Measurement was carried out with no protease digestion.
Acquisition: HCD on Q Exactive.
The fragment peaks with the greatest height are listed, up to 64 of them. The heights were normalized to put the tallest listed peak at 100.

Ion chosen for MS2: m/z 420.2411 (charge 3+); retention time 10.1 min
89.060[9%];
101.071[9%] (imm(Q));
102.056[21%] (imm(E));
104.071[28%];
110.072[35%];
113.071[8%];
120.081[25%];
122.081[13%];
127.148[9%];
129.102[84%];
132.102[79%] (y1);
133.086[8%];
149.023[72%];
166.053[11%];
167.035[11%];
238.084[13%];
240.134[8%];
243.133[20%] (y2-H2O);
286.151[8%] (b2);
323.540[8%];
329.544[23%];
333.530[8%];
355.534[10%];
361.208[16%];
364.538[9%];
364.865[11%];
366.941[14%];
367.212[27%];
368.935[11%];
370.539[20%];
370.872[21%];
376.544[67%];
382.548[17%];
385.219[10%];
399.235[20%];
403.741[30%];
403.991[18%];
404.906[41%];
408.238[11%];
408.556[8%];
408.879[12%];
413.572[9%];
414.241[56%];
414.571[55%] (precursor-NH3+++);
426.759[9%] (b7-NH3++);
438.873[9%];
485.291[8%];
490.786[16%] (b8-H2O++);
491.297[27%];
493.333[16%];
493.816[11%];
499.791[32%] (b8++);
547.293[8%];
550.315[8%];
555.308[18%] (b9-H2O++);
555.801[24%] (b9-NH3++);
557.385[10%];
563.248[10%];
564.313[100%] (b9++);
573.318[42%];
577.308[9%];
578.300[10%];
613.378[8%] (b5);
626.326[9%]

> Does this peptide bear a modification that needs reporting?
The answer is no.

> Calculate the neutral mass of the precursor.
1257.701 Da, which is the difference m/z − 1.00728 multiplied by 3.

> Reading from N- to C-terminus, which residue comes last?
Residue: leucine or isoleucine (L/I).

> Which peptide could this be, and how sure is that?
REKAKKQEEL
Confidence: confident

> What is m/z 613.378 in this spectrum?
Peak at m/z 613.378, assigned b5: the first 5 residues (REKAK), charge 1+.